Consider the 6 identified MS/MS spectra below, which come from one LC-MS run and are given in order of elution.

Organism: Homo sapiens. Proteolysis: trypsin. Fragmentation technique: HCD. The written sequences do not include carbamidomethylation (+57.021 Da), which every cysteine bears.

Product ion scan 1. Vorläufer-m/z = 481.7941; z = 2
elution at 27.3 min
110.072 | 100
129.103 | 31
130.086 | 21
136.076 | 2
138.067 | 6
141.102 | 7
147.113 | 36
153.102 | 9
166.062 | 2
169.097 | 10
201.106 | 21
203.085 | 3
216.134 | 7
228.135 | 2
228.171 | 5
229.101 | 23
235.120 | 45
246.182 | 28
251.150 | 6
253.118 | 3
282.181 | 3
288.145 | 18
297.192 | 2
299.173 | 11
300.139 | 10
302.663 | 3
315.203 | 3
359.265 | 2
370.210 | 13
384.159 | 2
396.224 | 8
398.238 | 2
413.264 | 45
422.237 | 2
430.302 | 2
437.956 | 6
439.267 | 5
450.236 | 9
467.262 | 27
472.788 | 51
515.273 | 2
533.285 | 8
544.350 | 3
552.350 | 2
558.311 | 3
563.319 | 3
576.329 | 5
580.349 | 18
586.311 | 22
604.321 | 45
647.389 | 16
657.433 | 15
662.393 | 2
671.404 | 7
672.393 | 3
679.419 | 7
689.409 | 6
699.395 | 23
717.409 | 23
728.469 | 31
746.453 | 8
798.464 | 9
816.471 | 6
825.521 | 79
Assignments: 110.07 Imm-H; 129.10 y1-H2O; 130.09 y1-NH3; 141.10 internal PA-CO; 147.11 y1; 169.10 internal PA; 228.14 internal LN; 228.17 y2-H2O; 235.12 b2; 246.18 y2; 282.18 internal PAL; 288.15 b3-H2O; 299.17 internal ALN; 302.66 b6++; 359.27 y3; 370.21 internal ALNA; 396.22 internal PALN; 398.24 internal NAIV; 413.26 y8++; 430.30 y4; 467.26 internal PALNA; 472.79 precursor-H2O++; 515.27 b5-H2O; 533.29 b5; 544.35 y5; 576.33 a6; 580.35 internal PALNAI; 586.31 b6-H2O; 604.32 b6; 657.43 y6; 689.41 a7; 699.40 b7-H2O; 717.41 b7; 728.47 y7; 798.46 b8-H2O; 816.47 b8; 825.52 y8
Proposed peptides:
* HPALNAIVK (confidence 0.99)
Precursor error: +2.9 ppm
Source protein: G patch domain-containing protein 2-like (GPATCH2L, Q9NWQ4)
Position in protein: 97-105
Order not shown by the fragments: none

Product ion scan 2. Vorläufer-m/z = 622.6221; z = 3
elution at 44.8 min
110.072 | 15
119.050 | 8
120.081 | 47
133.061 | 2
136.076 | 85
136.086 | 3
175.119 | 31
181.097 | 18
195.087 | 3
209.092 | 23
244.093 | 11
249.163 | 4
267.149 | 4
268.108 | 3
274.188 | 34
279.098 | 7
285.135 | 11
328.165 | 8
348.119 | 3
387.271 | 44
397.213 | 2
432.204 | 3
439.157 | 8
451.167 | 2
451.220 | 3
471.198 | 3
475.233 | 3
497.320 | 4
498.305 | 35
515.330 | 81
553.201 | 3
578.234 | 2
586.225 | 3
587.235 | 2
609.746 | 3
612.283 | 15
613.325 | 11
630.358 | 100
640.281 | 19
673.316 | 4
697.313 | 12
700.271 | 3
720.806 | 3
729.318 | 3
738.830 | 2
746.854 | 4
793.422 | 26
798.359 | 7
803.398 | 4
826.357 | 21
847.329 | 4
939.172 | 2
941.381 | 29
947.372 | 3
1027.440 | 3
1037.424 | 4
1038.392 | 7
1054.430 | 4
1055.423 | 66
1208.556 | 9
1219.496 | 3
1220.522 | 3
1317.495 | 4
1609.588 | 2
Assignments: 110.07 Imm-H; 120.08 Imm-F; 136.08 Imm-Y; 175.12 y1; 195.09 internal HG; 209.09 b2-H2O; 244.09 internal DQ; 274.19 y2; 279.10 internal YD; 285.14 internal FH; 387.27 y3; 397.21 y6++; 432.20 internal FFH; 439.16 internal HGQ[+0.9840]D; 471.20 b8-H2O++; 497.32 y4-H2O; 498.31 y4-NH3; 515.33 y4; 609.75 b10-H2O++; 613.33 y5-NH3; 630.36 y5; 673.32 y11++; 697.31 b6-H2O; 793.42 y6; 826.36 b7-H2O; 941.38 b8-H2O; 1055.42 b9-H2O; 1208.56 y10
Proposed peptides:
* EPFFHGQ[+0.9840]DNYDQLVR (confidence 0.95)
Precursor error: +3.4 ppm
Source protein: Casein kinase II subunit alpha' (CSNK2A2, P19784)
Position in protein: 231-245
Order not shown by the fragments: E1-F4, G6-N9

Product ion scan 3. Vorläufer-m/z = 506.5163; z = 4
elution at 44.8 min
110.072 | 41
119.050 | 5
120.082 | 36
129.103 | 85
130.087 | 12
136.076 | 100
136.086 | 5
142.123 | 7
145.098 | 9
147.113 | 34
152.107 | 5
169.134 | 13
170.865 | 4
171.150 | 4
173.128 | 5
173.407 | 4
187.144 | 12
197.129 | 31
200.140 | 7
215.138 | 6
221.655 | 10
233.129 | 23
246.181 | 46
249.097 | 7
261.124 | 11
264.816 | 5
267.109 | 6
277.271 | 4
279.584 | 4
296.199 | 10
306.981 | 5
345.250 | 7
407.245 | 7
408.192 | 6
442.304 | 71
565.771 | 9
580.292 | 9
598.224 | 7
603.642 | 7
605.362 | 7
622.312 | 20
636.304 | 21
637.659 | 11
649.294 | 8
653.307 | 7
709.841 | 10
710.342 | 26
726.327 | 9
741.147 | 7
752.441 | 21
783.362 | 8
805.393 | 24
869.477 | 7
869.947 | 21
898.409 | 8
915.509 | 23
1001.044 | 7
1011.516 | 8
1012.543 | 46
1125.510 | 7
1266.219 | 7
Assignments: 110.07 Imm-H; 120.08 Imm-F; 129.10 y1-H2O; 130.09 y1-NH3; 136.08 Imm-Y; 147.11 y1; 173.13 y3++; 187.14 a2; 197.13 b2-H2O; 200.14 internal AK; 215.14 b2; 221.66 y4++; 233.13 internal PY-CO; 246.18 y2; 249.10 internal EH-H2O; 261.12 internal PY; 267.11 internal EH; 296.20 internal PVV; 345.25 y3; 408.19 internal PYF; 442.30 y4; 603.64 y15+++; 605.36 y5; 636.30 b11++; 709.84 b12++; 752.44 y6; 805.39 y13++; 915.51 y7; 1012.54 y8
Proposed peptides:
* LTAKEAMEHPYFYPVVK (confidence 0.99)
Precursor error: +3.8 ppm
Source protein: Casein kinase II subunit alpha' (CSNK2A2, P19784)
Position in protein: 314-330
Order not shown by the fragments: L1-T2, A3-K4, E5-H9

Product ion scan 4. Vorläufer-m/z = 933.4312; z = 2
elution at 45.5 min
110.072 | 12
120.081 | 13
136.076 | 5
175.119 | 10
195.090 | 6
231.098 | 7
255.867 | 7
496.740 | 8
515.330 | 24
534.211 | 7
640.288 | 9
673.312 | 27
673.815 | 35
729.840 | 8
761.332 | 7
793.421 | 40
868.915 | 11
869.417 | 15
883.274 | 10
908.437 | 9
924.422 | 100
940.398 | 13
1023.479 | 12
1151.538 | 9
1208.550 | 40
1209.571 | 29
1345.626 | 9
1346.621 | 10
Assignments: 110.07 Imm-H; 120.08 Imm-F; 136.08 Imm-Y; 175.12 y1; 195.09 internal HG; 515.33 y4; 640.29 b5-H2O; 673.31 y11++; 673.82 y11++ isotope; 793.42 y6; 868.92 y14++; 869.42 y14++ isotope; 908.44 y7; 924.42 precursor-H2O++; 940.40 b8-H2O; 1023.48 y8; 1151.54 y9; 1208.55 y10; 1345.63 y11; 1346.62 y11 isotope
Proposed peptides:
* EPFFHGQDN[+0.9840]YDQLVR (confidence 0.99)
Precursor error: +5.3 ppm
Source protein: Casein kinase II subunit alpha' (CSNK2A2, P19784)
Position in protein: 231-245
Order not shown by the fragments: P2-F4, Y10-D11, Q12-V14

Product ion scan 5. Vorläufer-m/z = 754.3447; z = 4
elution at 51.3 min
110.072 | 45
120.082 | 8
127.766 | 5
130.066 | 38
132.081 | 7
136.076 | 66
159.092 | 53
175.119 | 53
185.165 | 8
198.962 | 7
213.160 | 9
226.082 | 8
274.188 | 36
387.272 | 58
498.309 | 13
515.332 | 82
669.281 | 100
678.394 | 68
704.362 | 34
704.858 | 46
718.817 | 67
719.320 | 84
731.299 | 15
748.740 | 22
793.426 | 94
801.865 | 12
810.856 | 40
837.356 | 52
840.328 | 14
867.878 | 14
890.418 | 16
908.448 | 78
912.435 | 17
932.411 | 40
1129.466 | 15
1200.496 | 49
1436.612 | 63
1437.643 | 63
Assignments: 110.07 Imm-H; 136.08 Imm-Y; 159.09 Imm-W; 175.12 y1; 185.17 internal LV-CO; 213.16 internal LV; 274.19 y2; 387.27 y3; 498.31 y4-NH3; 515.33 y4; 669.28 b10++; 678.39 y5; 718.82 b11++; 719.32 b11++ isotope; 793.43 y6; 801.87 b13-H2O++; 810.86 b13++; 837.36 b6; 908.45 y7; 932.41 b15++; 1129.47 b8; 1200.50 b9; 1436.61 b11
Proposed peptides:
* SREYWDYEAHVPSWGNQDDYQLVR with an M+1 precursor (confidence 0.85)
Source protein: Casein kinase II subunit alpha' (CSNK2A2, P19784)
Position in protein: 21-44
Order not shown by the fragments: S1-D6, Y7-E8, P12-S13, W14-G15, N16-Q17

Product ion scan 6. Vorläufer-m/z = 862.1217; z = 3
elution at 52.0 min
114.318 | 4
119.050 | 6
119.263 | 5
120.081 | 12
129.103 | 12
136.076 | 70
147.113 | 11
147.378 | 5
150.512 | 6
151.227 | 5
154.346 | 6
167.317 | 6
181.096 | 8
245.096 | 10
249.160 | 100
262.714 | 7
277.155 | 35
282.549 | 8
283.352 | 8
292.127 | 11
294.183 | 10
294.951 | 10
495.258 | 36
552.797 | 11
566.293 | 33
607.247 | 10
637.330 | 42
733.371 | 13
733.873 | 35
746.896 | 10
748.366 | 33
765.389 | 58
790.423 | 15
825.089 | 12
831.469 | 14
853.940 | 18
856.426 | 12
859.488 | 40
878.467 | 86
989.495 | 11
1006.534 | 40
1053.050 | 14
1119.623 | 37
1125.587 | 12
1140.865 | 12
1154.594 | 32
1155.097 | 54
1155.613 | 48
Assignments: 120.08 Imm-F; 129.10 y1-H2O; 136.08 Imm-Y; 147.11 y1; 245.10 internal PM[+15.9949]; 249.16 a2; 277.16 b2; 292.13 internal YQ; 294.18 y2; 495.26 y4; 566.29 y5; 637.33 y6; 733.37 b12++; 748.37 y7-NH3; 765.39 y7; 853.94 b14++; 859.49 b7; 878.47 y8; 989.50 y9-NH3; 1006.53 y9; 1119.62 y10; 1154.59 y20++; 1155.10 y20++ isotope
Proposed peptides:
* LYGFKIHPM[+15.9949]AYQLQLQAASNFK (confidence 0.99)
Precursor error: +4.8 ppm
Source protein: Casein kinase II subunit beta (CSNK2B, P67870)
Position in protein: 187-208
Order not shown by the fragments: L1-Y2, G3-H7, P8-Q12, S19-N20